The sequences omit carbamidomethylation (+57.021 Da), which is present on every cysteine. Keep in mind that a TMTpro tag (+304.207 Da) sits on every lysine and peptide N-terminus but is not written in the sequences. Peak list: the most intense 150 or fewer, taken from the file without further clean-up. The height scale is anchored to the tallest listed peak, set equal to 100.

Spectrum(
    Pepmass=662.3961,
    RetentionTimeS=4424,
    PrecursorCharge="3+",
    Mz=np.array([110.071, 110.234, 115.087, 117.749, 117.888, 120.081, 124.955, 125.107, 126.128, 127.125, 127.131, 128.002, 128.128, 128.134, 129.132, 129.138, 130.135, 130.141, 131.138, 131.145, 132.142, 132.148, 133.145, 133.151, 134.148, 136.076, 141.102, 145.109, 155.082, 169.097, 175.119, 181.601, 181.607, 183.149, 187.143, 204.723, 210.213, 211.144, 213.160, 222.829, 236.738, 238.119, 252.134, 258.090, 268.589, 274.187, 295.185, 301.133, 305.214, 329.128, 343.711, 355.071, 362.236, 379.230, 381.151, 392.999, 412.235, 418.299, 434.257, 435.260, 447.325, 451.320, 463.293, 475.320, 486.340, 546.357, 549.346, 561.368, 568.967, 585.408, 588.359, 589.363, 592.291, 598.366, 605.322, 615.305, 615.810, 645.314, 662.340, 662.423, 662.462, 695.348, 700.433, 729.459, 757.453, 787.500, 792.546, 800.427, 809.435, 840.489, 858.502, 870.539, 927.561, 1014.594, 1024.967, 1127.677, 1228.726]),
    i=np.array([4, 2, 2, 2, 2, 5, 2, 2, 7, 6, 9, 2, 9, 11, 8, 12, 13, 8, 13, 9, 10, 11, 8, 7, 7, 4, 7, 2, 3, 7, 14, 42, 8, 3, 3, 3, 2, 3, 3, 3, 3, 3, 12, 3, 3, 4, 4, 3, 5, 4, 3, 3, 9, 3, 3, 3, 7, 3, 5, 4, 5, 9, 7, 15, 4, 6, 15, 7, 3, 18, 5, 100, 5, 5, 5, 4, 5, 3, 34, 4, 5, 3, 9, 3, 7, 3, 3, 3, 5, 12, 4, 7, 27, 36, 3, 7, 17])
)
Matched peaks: y1 +R at 175.119, y2 +V at 274.187, y4 +LV at 486.340, y5 +V at 585.408, y6 +D at 700.433, y8 +GI at 870.539, y9 +G at 927.561, y10 +S at 1014.594, y11 +L at 1127.677, y12 +T at 1228.726, b1 +G at 362.236, b2 +L at 475.320, b3 +N at 589.363, b5 +PA at 757.453, b6 +T at 858.502, b6-H2O at 840.489, a2 at 447.325, a3 at 561.368, a5 at 729.459, int(PA-CO) at 141.102, int(PA) at 169.097, int(VL) at 213.160, tag ion at 305.214, reporter ion at 126.128, reporter ion at 127.125, reporter ion at 127.131, reporter ion at 128.128, reporter ion at 128.134, reporter ion at 129.132, reporter ion at 129.138, reporter ion at 130.135, reporter ion at 130.141, reporter ion at 131.138, reporter ion at 131.145, reporter ion at 132.142, reporter ion at 132.148, reporter ion at 133.145, reporter ion at 133.151, reporter ion at 134.148
Proposed sequence: GLNPATLSGGIDVLVVR
Conf.: almost certain, 99%
Alternative assignments: -
Formula: C82[13C]7H154N22[15N]2O26
Explained intensity: 61%
Taxon: Mus musculus
Measured neutral mass: 1984.166 Da
Stretches of unproven order: P4-A5, G10-I11, L14-V15

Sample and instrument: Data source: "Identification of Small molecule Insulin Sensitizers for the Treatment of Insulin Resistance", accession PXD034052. Organism of origin: Mus musculus. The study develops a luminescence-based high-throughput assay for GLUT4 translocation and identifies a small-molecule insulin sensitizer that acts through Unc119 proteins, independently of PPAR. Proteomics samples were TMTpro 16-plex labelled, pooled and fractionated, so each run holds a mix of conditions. Digest: trypsin. Fragment spectra were generated by HCD and measured on Orbitrap Eclipse.